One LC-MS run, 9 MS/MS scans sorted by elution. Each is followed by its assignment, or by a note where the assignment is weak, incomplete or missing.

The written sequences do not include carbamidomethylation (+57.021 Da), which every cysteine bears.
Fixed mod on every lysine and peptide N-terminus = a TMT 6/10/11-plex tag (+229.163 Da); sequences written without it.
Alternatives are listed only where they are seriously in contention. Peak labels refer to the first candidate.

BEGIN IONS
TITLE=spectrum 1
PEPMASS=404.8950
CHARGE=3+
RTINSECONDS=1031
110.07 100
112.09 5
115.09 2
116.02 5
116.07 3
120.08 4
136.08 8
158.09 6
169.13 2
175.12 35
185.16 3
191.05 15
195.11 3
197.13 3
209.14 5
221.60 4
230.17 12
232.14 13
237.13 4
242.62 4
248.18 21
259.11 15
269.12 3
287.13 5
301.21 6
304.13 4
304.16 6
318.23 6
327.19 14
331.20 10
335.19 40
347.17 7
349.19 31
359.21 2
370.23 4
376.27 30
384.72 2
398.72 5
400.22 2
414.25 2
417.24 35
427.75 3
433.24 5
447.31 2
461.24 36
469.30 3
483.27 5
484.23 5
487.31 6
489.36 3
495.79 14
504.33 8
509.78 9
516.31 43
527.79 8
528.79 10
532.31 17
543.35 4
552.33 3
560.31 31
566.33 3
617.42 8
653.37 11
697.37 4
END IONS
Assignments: 110.07: immonium H | 516.31: y4 | 461.24: b2 | 175.12: y1 | 417.24: y3 | 560.31: b3 | 349.19: b4^2 | 532.31: a3 | 327.19: y5^2 | 230.17: intact tag | 653.37: y5 | 158.09: y1-NH3 | 304.16: y2 | 301.21: b1 | 287.13: y2-NH3 | 209.14: int. VH-CO | 398.72: b5^2 | 433.24: a2 | 112.09: immonium R-NH3 | 237.13: int. VH | 697.37: b4 | 400.22: y3-NH3
Top candidate: ACVHVLER
Confidence: firm, 99%
Mods: only the fixed ones
Molecular formula: C49[13C]4H90N15[15N]O14S

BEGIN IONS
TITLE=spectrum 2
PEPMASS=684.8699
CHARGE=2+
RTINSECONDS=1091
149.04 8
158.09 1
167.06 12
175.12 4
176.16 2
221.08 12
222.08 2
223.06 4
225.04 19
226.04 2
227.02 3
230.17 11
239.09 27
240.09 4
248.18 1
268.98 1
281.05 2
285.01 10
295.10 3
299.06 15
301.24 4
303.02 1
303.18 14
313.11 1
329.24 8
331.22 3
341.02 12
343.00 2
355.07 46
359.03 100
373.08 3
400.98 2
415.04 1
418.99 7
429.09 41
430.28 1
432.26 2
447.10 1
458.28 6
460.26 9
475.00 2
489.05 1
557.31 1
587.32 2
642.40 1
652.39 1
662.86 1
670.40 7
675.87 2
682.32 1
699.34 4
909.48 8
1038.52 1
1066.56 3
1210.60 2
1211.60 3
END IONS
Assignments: 303.18: y3 | 230.17: intact tag | 460.26: b2 | 909.48: y9 | 670.40: b4 | 699.34: y7 | 175.12: y1 | 331.22: b1 | 1066.56: b8 | 675.87: parent-H2O^2 | 432.26: a2 | 642.40: a4 | 652.39: b4-H2O | 158.09: y1-NH3 | 682.32: y7-NH3 | 557.31: b3 | 1038.52: y10
Top candidate: TEPLPPSDAGR
Confidence: good, 90%
Mods: only the fixed ones
Molecular formula: C56[13C]4H98N15[15N]O20

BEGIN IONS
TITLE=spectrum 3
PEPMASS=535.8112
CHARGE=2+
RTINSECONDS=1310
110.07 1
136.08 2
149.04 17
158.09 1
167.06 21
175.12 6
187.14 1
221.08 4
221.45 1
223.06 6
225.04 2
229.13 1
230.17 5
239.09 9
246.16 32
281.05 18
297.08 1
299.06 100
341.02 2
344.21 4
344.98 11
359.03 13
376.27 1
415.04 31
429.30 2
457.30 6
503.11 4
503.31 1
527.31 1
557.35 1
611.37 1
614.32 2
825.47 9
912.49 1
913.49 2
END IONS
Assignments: 246.16: y2 | 825.47: b6 | 457.30: b2 | 175.12: y1 | 230.17: intact tag | 344.21: b1 | 614.32: y6 | 429.30: a2 | 158.09: y1-NH3 | 229.13: y2-NH3 | 611.37: b4
Top candidate: NLPGVDAR
Confidence: firm, 99%
Mods: only the fixed ones
Molecular formula: C43[13C]4H80N13[15N]O14

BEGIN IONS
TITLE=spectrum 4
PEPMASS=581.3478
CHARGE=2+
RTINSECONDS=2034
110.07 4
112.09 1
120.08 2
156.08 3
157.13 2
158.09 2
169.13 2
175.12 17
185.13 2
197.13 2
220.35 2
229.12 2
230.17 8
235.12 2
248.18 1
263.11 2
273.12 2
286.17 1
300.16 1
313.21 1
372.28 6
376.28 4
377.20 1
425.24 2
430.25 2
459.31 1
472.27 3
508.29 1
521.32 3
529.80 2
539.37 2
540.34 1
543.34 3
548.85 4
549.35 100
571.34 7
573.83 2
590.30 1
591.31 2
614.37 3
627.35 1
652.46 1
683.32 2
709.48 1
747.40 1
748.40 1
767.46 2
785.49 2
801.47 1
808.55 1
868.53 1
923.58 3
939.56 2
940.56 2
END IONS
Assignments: 549.35: parent-CH4SO^2 | 175.12: y1 | 230.17: intact tag | 923.58: b7-CH4SO | 472.27: b2-H2O | 273.12: y2-NH3 | 539.37: b3-CH4SO | 158.09: y1-NH3 | 785.49: y7 | 709.48: b5-CH4SO | 377.20: b1 | 652.46: b4-CH4SO | 808.55: b6-CH4SO | 112.09: immonium R-NH3
Top candidate: M(ox)IILGVDR
Confidence: good, 90%
Mods: oxidation on M1
Molecular formula: C48[13C]4H93N12[15N]O14S

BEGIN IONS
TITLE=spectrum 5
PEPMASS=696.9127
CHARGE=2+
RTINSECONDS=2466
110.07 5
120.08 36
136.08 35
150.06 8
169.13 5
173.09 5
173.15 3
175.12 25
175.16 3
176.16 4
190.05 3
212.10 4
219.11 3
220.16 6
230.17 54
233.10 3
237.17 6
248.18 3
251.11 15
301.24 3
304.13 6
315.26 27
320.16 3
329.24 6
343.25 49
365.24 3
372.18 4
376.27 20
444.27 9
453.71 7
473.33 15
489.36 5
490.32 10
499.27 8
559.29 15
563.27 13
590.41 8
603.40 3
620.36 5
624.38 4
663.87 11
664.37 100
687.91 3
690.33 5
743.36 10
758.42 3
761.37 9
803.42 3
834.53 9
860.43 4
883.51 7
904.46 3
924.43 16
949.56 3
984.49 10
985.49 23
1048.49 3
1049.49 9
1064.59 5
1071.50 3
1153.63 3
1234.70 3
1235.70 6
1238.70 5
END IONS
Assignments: 230.17: intact tag | 376.27: y1 | 559.29: b3 | 444.27: b2 | 834.53: y5 | 590.41: y3 | 329.24: b1 | 690.33: b4 | 1064.59: y7 | 489.36: y2 | 949.56: y6 | 803.42: b5 | 301.24: a1 | 687.91: parent-H2O^2 | 904.46: b6
Top candidate: VDDMITIK
Confidence: good, 90%
Mods: only the fixed ones
Molecular formula: C56[13C]8H111N11[15N]2O18S

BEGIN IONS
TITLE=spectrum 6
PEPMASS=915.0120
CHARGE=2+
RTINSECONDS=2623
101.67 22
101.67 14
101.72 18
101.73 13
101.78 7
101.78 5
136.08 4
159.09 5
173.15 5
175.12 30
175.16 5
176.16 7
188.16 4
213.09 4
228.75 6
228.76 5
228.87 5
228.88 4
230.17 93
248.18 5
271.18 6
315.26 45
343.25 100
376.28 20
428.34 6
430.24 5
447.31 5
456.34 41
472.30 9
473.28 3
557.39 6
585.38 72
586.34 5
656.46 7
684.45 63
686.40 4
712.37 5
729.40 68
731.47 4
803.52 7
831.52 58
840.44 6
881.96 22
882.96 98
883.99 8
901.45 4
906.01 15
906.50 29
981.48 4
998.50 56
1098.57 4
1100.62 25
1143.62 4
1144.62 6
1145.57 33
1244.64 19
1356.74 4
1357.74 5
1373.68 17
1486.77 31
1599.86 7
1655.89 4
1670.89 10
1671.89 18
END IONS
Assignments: 343.25: b1 | 230.17: intact tag | 585.38: b3 | 729.40: y6 | 684.45: b4 | 831.52: b5 | 998.50: y9 | 315.26: a1 | 456.34: b2 | 1145.57: y10 | 1486.77: y13 | 175.12: y1 | 906.50: parent-NH3^2 | 1100.62: b8 | 1244.64: y11 | 1373.68: y12 | 906.01: parent-H2O^2 | 656.46: a4 | 803.52: a5 | 428.34: a2 | 557.39: a3 | 271.18: y2-NH3 | 1357.74: b10 M+1 | 712.37: y6-NH3 | 901.45: y8 | 1356.74: b10 | 981.48: y9-NH3 | 473.28: y4
Top candidate: IIEVFPGDQQGQIR
Confidence: firm, 99%
Mods: only the fixed ones
Molecular formula: C79[13C]4H134N21[15N]O24

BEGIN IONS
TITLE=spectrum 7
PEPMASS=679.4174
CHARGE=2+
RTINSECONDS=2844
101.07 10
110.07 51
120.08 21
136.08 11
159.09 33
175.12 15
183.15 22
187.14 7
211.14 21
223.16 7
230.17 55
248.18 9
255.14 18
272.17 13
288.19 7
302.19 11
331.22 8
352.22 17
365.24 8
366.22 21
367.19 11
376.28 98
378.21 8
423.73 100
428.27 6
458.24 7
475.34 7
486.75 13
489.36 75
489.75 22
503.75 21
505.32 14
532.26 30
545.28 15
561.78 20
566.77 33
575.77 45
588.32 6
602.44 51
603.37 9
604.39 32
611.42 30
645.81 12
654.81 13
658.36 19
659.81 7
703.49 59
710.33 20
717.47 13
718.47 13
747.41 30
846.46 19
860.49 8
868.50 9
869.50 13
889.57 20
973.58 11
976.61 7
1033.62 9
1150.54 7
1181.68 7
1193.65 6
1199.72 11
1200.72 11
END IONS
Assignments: 230.17: intact tag | 611.42: y5 | 747.41: b5 | 255.14: y2-NH3 | 175.12: y1 | 272.17: y2 | 973.58: b7 | 860.49: b6 | 331.22: b1
Top candidate: TTSLDILLPR
Confidence: good, 90%
Mods: only the fixed ones
Molecular formula: C58[13C]4H109N14[15N]O18
Probable co-eluting peptide: AEDIPLLAQHIVEK, 3+, precursor 678.74. Ions: 376.28: y1 | 505.32: y2 | 545.28: b3 | 604.39: y3 | 658.36: b4 | 717.47: y4 | 868.50: b6

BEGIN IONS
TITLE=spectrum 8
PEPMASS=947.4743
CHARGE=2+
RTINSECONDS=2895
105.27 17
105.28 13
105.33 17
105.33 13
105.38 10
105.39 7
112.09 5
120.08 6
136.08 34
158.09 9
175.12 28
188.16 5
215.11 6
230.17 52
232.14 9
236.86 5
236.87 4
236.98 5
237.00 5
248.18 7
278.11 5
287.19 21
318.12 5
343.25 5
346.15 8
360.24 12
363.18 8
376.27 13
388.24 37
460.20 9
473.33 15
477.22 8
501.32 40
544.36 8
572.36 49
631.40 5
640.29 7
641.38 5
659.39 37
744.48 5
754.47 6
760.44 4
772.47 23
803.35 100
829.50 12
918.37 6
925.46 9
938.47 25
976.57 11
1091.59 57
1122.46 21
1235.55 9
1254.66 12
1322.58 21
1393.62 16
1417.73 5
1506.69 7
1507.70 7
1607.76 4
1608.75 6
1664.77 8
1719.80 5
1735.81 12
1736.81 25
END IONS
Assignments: 803.35: y6 | 1091.59: b9 | 230.17: intact tag | 572.36: b4 | 501.32: b3 | 659.39: b5 | 388.24: b2 | 136.08: immonium Y | 175.12: y1 | 938.47: parent-H2O^2 | 772.47: b6 | 1322.58: y11 | 1122.46: y9 | 287.19: b1 | 1393.62: y12 | 473.33: a3 | 360.24: a2 | 1254.66: b10 | 829.50: b7 | 976.57: b8 | 1235.55: y10 | 158.09: y1-NH3 | 232.14: y2 | 460.20: y4-NH3 | 477.22: y4 | 544.36: a4 | 346.15: y3-NH3 | 363.18: y3 | 640.29: y5 | 1507.70: y13 M+1 | 1506.69: y13 | 215.11: y2-NH3 | 754.47: b6-H2O | 918.37: y7 | 120.08: immonium F | 641.38: b5-H2O | 112.09: immonium R-NH3 | 744.48: a6 | 1417.73: b11 | 631.40: a5 | 278.11: int. YN
Top candidate: GTLASLGFDYYNMGR
Confidence: firm, 99%
Mods: only the fixed ones
Molecular formula: C82[13C]4H129N20[15N]O25S

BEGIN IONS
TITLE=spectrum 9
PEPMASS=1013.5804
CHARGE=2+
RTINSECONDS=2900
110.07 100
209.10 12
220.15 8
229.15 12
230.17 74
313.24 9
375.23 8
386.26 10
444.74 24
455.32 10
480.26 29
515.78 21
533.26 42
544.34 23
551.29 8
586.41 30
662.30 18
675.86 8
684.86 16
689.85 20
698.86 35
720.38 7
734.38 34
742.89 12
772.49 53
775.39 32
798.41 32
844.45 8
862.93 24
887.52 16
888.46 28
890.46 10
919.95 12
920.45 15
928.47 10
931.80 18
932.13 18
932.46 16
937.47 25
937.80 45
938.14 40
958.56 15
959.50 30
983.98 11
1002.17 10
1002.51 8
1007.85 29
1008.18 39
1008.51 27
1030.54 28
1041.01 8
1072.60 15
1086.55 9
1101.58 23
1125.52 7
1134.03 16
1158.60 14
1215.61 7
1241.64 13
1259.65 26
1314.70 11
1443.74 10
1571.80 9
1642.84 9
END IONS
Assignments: 230.17: intact tag | 684.86: y13-NH3^2 | 375.23: y3
Top candidate: NLALNTANTLALPDSLR
Confidence: tentative, 60%
Other possibilities: another sequence or form [tentative, 40%]

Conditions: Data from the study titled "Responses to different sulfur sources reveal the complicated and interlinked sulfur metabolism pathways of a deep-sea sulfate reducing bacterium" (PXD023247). Material from Oceanidesulfovibrio marinus was analysed. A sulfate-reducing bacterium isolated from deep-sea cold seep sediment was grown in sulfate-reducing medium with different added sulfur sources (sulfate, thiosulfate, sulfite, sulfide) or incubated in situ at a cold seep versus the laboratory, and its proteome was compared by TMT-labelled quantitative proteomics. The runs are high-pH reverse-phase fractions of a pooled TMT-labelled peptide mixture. Sample conditions: run type: fraction series; strain: CS1; material: cells. Cleaved with trypsin. Spectra were acquired by HCD fragmentation; the instrument was Q Exactive Plus.